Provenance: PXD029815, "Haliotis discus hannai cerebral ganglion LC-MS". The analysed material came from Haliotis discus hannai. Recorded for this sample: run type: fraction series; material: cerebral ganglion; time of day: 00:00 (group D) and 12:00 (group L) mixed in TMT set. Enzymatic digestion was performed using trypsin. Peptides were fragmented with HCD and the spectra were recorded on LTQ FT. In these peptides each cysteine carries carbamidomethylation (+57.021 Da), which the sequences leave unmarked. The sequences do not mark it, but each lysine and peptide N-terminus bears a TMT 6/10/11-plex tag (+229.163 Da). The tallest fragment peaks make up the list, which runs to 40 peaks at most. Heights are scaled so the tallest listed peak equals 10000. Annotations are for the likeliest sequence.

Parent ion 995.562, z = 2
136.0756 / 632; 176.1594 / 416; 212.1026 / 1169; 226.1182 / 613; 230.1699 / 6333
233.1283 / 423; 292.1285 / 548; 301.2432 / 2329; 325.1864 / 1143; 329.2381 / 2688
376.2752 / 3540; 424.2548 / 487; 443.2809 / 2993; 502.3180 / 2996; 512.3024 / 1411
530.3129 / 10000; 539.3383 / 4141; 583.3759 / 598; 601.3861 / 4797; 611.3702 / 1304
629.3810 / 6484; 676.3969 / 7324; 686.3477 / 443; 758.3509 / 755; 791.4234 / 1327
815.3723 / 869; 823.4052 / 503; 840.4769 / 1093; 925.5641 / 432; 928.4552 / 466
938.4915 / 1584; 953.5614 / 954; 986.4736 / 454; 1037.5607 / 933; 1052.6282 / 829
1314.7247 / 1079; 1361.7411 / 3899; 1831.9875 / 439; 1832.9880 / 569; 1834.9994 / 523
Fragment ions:
530.3129  b3
676.3969  y3
629.3810  b4
230.1699  intact tag
601.3861  a4
539.3383  y2
1361.7411  y9
376.2752  y1
502.3180  a3
443.2809  b2
329.2381  b1
301.2432  a1
938.4915  y5
512.3024  b3-H2O
791.4234  y4
611.3702  b4-H2O
212.1026  PN internal
325.1864  PNI internal
840.4769  b6
1314.7247  b10
953.5614  b7
1037.5607  y6
1052.6282  b8
136.0756  immonium Y
424.2548  VPNI internal
686.3477  PNIVFD internal
925.5641  a7
Peptide: VNSVPNIVFDHYK (confidence 0.99)
Modified residues: only the fixed ones; Molecular formula: C87[13C]8H146N20[15N]2O24; Matched intensity: 91%; Protein match: Hemocyanin type 1 (A0A7R6RYX0); Residues: 3180-3192; Residues the ladder does not order: P5-N6